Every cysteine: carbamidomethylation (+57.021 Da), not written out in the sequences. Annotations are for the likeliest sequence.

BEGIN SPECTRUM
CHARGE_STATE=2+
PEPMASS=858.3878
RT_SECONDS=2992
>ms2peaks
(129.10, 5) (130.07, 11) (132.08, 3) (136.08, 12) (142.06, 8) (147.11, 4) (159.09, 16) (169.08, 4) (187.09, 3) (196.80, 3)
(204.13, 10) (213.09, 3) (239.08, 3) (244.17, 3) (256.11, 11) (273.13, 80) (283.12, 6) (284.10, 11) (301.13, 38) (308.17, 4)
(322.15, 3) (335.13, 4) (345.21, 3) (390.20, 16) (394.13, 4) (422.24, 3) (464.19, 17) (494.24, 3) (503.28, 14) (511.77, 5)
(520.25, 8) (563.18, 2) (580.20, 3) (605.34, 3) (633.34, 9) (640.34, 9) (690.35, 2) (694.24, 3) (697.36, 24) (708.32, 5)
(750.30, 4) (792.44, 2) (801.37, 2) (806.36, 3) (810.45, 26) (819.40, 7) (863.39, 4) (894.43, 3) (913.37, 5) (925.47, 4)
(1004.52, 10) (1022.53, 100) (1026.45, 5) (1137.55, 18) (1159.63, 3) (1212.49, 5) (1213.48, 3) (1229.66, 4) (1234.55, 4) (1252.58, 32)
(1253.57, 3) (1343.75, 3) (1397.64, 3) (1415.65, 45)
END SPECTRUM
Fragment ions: 147.11 is y1 +K, 204.13 is y2 +G, 390.20 is y4 +GE, 503.28 is y5 +I, 640.34 is y6 +H, 697.36 is y7 +G, 810.45 is y8 +I, 925.47 is y9 +D, 1022.53 is y10 +P, 511.77 is y10^2, 1137.55 is y11 +D, 1252.58 is y12 +D, 1415.65 is y13 +Y, 708.32 is y13^2, 801.37 is y14^2 +W, 301.13 is b2 +NW, 464.19 is b3 +Y, 694.24 is b5 +DD, 1213.48 is b10, 129.10 is y1-H2O, 792.44 is y8-H2O, 1004.52 is y10-H2O, 1234.55 is y12-H2O, 1397.64 is y13-H2O, 283.12 is b2-H2O, 284.10 is b2-NH3, 273.13 is a2, 213.09 is internal DP, 308.17 is internal IGH, 394.13 is internal YDD, 520.25 is internal PDIGH, 580.20 is internal WYDD, 633.34 is internal PDIGHI, 136.08 is imm Y, 159.09 is imm W
Sequence: NWYDDPDIGHIGEGK
Conf.: 99%
Mods: none | Matched intensity: 82% | Cleavages seen: 13 of 14 | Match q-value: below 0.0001 | Protein: Multicopper oxidase (SMACR_03042, A0A8S8ZTW7) | Species: Sordaria macrospora | Order not shown by the fragments: G12-E13

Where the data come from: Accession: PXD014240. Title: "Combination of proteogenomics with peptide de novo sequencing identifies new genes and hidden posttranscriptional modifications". The sample comes from Sordaria macrospora. Sample conditions: strain: R19027 (wild type); genotype: wild type; genome: PRJNA391581; material: mycelium; time: 7 days; medium: BMM liquid medium; method: trypsin digestion, pH 8. Peptides were produced with trypsin as the protease.